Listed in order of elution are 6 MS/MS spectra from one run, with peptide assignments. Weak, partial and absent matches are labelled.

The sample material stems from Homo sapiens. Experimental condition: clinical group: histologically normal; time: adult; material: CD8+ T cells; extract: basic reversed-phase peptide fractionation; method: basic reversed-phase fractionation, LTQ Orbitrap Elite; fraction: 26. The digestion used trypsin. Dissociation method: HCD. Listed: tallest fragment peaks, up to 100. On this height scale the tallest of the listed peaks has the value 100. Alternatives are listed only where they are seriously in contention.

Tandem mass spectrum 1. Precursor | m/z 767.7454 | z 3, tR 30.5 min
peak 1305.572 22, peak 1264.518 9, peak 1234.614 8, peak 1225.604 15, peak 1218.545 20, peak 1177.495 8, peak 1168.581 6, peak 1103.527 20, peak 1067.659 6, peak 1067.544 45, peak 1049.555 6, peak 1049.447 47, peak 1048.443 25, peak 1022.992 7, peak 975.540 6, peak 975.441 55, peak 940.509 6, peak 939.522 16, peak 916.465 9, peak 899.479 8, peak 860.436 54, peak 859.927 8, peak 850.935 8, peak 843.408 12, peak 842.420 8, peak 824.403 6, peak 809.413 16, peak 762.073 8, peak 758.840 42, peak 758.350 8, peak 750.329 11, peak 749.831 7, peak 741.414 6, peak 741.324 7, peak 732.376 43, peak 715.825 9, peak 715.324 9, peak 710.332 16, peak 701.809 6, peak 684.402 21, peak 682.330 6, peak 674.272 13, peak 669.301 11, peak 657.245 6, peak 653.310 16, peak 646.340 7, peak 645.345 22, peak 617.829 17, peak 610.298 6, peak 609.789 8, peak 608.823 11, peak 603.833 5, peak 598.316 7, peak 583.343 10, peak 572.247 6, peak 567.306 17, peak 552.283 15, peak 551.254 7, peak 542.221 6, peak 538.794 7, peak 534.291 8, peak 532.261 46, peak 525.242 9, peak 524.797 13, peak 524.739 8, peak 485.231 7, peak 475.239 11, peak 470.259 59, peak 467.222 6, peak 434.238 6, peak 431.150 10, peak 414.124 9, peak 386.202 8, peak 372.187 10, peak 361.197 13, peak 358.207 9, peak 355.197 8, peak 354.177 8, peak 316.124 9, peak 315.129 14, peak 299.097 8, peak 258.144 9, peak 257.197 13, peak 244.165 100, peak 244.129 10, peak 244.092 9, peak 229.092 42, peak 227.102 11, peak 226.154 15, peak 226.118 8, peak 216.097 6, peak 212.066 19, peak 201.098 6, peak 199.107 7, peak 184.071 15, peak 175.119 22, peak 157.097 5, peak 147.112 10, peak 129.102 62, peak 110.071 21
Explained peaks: y1 147.112 | y2 244.165 | y4 470.259 | y5 583.343 | y7 741.414 | y9 899.479 | y11++ 534.291 | y17++ 809.413 | b2 257.197 | b2++ 129.102 | b6 684.402 | b9 939.522 | b10++ 538.794 | b11++ 567.306 | b12++ 617.829 | y2-H2O 226.154 | y3-H2O 355.197 | y11-H2O 1049.555 | b12-H2O++ 608.823 | b18-H2O++ 850.935 | p-NH3+++ 762.073 | internal NEA 315.129 | internal KNE-H2O 354.177 | internal KNE 372.187 | internal PASASA 485.231 | internal PSAHGT 551.254 | imm(H) 110.071
Assignment: KKNEALPSAHGTPASASALPEPK, 0.99

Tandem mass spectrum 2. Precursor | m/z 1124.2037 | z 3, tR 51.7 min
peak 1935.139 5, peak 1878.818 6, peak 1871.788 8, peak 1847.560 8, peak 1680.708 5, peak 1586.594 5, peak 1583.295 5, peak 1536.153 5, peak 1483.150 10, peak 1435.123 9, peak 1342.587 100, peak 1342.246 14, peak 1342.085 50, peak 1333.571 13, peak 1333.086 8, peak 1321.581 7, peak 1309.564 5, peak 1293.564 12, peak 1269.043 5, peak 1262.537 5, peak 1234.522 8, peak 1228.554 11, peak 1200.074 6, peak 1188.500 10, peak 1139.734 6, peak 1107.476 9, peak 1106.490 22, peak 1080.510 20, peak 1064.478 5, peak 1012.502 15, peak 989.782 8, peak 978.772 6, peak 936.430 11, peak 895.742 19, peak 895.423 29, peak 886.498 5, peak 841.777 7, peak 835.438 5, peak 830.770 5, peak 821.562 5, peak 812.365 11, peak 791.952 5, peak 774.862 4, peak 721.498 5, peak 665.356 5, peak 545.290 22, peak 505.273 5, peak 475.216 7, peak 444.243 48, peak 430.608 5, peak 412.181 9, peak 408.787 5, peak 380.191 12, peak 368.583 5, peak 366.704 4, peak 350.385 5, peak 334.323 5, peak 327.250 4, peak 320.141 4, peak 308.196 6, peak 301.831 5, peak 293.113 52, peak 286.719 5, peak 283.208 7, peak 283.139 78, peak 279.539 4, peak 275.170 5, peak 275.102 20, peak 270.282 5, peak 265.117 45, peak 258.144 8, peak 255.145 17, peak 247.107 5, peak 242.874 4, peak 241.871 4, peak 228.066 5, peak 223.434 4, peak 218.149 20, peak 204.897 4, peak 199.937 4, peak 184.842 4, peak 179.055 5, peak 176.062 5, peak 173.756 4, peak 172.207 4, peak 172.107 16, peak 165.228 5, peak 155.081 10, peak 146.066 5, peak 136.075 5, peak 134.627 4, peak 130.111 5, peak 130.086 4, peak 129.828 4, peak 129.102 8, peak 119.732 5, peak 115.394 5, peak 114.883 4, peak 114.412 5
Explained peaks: y2 218.149 | y4 444.243 | y5 545.290 | y21++ 1080.510 | b2 293.113 | b23++ 1228.554 | y1-H2O 129.102 | y1-NH3 130.086 | b2-H2O 275.102 | a2 265.117 | internal PPL 308.196 | imm(Y) 136.075
Assignment: EYIPGQ(deam)PPLSQSSDSSPTRNSEPAGLETPEAK, 0.25 or EYIPGQPPLSQ(deam)SSDSSPTRNSEPAGLETPEAK, 0.25
These differ only in where the modification sits.

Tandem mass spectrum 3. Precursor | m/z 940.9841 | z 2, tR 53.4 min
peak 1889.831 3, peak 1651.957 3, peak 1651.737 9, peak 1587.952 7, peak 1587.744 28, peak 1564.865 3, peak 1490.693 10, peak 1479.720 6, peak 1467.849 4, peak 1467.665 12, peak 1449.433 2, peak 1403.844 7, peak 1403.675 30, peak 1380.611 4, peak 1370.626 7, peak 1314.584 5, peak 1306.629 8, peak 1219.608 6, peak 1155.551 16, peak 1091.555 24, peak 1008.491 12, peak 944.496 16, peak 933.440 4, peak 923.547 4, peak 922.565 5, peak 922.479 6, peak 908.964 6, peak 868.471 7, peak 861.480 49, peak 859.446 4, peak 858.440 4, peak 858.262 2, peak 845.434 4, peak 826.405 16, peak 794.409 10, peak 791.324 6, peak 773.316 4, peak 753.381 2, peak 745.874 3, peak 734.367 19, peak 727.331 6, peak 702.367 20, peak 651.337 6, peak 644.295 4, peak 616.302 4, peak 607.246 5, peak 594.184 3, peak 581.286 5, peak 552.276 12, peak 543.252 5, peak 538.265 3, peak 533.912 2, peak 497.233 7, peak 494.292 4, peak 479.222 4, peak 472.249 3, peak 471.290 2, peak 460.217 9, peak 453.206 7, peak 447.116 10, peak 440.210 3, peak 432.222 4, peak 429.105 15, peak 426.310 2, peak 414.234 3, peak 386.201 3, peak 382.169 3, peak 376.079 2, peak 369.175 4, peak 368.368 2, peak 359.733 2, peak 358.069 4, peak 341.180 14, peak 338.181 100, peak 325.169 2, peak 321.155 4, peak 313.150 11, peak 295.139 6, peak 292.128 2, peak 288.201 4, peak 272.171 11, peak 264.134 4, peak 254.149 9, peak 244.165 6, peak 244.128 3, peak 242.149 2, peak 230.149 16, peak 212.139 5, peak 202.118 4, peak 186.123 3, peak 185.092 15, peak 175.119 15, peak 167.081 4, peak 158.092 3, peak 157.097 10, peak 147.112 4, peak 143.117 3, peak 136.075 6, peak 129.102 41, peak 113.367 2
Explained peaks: y1 175.119 | y2 338.181 | y3 453.206 | y4 552.276 | y7 861.480 | y12++ 734.367 | y14++ 826.405 | b2 230.149 | b4 414.234 | y1-NH3 158.092 | y2-NH3 321.155 | y12-CH4SO++ 702.367 | y14-CH4SO++ 794.409 | b2-H2O 212.139 | b6-NH3 581.286 | internal PSQ-H2O 295.139 | internal PSQ 313.150 | internal PSPS 369.175 | internal PSQF 460.217 | internal PSPSQ 497.233 | imm(Y) 136.075
Assignment: TKPSPSQFM(ox)PLVVDYR, 0.98

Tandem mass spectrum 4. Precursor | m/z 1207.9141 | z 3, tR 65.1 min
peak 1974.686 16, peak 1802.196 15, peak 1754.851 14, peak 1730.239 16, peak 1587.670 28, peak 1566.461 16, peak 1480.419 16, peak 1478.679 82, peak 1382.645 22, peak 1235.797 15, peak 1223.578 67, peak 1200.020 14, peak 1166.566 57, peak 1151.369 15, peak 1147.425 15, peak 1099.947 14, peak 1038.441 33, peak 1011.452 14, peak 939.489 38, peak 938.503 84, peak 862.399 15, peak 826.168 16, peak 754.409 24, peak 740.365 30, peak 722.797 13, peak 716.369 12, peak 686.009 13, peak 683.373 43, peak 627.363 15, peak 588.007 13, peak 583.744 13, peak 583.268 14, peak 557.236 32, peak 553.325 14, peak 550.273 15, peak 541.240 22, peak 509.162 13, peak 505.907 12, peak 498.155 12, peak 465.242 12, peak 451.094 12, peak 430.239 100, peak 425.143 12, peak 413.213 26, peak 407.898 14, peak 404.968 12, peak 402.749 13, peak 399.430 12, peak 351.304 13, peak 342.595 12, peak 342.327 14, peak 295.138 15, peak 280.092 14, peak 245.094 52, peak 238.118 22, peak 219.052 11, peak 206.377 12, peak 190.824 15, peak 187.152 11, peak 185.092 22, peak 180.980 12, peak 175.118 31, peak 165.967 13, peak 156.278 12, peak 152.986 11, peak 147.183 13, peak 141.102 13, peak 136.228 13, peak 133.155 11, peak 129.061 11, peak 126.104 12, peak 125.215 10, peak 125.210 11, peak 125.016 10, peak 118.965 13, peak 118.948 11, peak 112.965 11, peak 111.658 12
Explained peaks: y1 175.118 | y4 430.239 | y7 683.373 | y8 754.409 | y10 938.503 | b4 413.213 | b5 550.273 | a2 141.102 | internal PSAGPM 541.240
Assignment: APPFHPPGPM(ox)PSVGSMPSAGPMPSAGPMPSAGPVPSAR, 0.20 or APPFHPPGPMPSVGSMPSAGPMPSAGPM(ox)PSAGPVPSAR, 0.15 or APPFHPPGPMPSVGSMPSAGPM(ox)PSAGPMPSAGPVPSAR, 0.15 or APPFHPPGPMPSVGSM(ox)PSAGPMPSAGPMPSAGPVPSAR, 0.10
These differ only in where the modification sits.

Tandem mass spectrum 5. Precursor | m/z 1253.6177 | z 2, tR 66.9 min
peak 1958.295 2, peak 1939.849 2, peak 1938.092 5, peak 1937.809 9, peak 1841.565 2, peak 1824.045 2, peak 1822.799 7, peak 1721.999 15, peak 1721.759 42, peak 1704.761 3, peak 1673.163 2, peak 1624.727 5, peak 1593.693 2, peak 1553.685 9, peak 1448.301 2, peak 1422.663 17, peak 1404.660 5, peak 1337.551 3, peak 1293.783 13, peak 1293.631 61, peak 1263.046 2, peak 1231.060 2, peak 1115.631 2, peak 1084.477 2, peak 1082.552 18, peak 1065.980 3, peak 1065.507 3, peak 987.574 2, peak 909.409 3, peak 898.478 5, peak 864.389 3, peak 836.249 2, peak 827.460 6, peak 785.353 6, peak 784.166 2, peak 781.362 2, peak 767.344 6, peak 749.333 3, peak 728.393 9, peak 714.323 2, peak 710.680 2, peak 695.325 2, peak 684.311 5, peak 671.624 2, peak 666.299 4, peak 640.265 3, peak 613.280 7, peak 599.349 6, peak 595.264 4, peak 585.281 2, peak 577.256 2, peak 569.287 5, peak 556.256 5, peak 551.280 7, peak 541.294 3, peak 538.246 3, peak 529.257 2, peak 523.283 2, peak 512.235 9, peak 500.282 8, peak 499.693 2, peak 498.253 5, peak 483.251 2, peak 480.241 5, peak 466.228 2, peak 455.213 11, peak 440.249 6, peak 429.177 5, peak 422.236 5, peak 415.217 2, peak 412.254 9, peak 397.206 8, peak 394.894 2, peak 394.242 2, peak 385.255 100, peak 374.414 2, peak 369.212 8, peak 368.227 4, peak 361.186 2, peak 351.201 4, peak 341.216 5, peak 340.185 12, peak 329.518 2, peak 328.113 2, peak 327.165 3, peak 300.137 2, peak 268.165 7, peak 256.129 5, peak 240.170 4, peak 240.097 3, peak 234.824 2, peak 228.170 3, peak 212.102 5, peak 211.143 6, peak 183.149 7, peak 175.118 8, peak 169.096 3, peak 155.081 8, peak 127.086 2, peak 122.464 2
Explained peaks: y1 175.118 | y3 385.255 | y4 500.282 | y5 599.349 | y6 728.393 | y7 827.460 | b4 327.165 | b5 440.249 | b6 569.287 | b7 684.311 | y3-NH3 368.227 | y4-NH3 483.251 | b2-H2O 155.081 | b3-H2O 212.102 | b5-H2O 422.236 | b6-H2O 551.280 | b7-H2O 666.299 | b8-H2O 767.344 | a5 412.254 | a6 541.294 | internal TGP 256.129 | internal GPL 268.165 | internal PAM 300.137 | internal PLE 340.185 | internal TGPL 369.212 | internal GPLE 397.206 | internal PAME 429.177 | internal PLED 455.213 | internal PLEDT 556.256
Assignment: ATGPLEDTPAMEPNPSAVEVDPIR, 0.99

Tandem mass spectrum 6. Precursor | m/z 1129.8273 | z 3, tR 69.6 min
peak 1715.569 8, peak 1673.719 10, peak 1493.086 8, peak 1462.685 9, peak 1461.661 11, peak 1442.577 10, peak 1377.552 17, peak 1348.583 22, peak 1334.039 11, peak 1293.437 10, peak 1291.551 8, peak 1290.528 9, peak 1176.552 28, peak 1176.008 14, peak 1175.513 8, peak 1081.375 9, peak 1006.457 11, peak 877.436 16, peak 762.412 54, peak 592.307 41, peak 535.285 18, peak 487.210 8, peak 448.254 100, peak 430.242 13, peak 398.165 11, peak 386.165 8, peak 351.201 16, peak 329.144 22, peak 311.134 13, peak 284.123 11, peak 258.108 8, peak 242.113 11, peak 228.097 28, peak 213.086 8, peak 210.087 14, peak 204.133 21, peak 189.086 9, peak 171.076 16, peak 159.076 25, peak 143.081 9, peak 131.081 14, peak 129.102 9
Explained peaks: y2 204.133 | y3 351.201 | y4 448.254 | y5 535.285 | y6 592.307 | y8 762.412 | y9 877.436 | b2 159.076 | y1-H2O 129.102 | y4-H2O 430.242 | b3-H2O 228.097 | b4-H2O 329.144 | b5-H2O 386.165 | b6-H2O 487.210 | a2 131.081 | internal ST-H2O 171.076 | internal ST 189.086 | internal DP 213.086 | internal GSP 242.113
Assignment: ASSTGTESSDDFEERDPDLGDGLEN(deam)GLGSPFGK, 0.90